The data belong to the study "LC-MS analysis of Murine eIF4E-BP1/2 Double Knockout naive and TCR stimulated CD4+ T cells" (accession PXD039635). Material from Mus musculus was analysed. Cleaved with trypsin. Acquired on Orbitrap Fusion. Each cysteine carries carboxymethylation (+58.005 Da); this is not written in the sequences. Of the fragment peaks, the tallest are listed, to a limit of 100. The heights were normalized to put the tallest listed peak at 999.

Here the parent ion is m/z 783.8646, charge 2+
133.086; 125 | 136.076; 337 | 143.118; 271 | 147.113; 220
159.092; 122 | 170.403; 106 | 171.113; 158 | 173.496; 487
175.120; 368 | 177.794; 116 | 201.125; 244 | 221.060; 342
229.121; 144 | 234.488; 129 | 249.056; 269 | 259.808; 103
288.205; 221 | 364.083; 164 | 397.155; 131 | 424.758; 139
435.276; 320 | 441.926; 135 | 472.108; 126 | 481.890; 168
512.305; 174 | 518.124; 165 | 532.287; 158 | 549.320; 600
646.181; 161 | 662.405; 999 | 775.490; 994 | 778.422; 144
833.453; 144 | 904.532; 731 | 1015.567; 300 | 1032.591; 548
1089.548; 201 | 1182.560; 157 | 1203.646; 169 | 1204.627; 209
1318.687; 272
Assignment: SCDGNQELLNFLR (confidence 99%)
Modifications: only the fixed ones
Chemical formula: C65H103N19O24S
Calculated mass: 1565.7144 Da
Precursor error: +0.2 ppm
Species: Mus musculus
Marked peaks: y1 175.12, y2 288.21, y3 435.28, y4 549.32, y5 662.41, y6 775.49, y7 904.53, y8 1032.59, y10 1203.65, y11 1318.69, b2 249.06, b3 364.08, y4-NH3 532.29, y8-NH3 1015.57, b5-NH3 518.12, b6-NH3 646.18, a2 221.06